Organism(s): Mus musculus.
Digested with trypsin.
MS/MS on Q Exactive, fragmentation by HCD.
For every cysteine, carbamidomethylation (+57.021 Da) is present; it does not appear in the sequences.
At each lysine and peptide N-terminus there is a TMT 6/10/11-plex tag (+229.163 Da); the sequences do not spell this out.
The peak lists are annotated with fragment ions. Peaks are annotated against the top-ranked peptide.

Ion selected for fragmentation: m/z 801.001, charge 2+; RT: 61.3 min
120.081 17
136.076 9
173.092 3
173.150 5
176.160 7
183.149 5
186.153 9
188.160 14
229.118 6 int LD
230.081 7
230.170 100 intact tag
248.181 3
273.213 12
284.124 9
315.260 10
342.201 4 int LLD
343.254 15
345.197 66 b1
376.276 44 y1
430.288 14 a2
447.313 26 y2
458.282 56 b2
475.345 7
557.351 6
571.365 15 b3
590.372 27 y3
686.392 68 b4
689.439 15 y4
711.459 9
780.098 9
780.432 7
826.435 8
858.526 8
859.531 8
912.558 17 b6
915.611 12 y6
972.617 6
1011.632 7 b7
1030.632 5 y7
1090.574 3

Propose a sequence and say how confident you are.
DLLDLLVE[+14.0157]AK
ID confidence: probable

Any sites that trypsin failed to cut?
Count: 0.